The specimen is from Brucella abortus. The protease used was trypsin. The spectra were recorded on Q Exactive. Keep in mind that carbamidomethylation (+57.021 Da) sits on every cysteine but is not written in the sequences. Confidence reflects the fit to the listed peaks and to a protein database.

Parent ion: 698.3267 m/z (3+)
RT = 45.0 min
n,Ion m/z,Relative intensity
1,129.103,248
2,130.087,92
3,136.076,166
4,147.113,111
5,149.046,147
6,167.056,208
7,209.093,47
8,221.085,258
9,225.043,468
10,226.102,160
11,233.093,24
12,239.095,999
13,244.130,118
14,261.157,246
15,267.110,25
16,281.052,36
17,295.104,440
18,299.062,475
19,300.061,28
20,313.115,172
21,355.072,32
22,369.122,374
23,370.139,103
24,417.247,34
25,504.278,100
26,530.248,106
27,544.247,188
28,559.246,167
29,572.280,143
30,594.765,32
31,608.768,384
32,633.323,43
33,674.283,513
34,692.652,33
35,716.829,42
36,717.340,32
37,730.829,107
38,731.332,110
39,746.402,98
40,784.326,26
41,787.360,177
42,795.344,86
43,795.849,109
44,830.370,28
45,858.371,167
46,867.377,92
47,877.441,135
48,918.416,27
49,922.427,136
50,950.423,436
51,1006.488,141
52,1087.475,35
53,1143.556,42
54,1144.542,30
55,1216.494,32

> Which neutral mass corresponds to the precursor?
Multiplying (m/z − 1.00728) by 3 gives a neutral mass of 2091.958 Da.

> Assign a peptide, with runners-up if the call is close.
TREGN[Deamidated]DLYHEMIESGVNK
Est. probability: 0.95

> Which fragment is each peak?
129.103 (y1-H2O+), 130.087 (y1-NH3+), 136.076 (immonium Y), 147.113 (y1+), 244.130 (y2-NH3+), 261.157 (y2+), 267.110 (internal-HE), 417.247 (y4+), 504.278 (y5+), 544.247 (b9++), 559.246 (b5+), 572.280 (y10++), 608.768 (b10++), 633.323 (y6+), 674.283 (b6+), 692.652 (p-NH3+++), 730.829 (b12++), 731.332 (b12++ 13C), 746.402 (y7+), 787.360 (b7+), 795.344 (b13++), 795.849 (b13++ 13C), 858.371 (b15-H2O++), 867.377 (b15++), 877.441 (y8+), 918.416 (y16++), 922.427 (a8+), 950.423 (b8+), 1006.488 (y9+), 1087.475 (b9+), 1143.556 (y10+)

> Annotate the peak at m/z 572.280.
For m/z 572.280, the assignment is y10++: the last 10 residues (HEMIESGVNK), charge 2+.

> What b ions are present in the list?
b5, b6, b7, b8, b9, b10, b12, b13 and b15.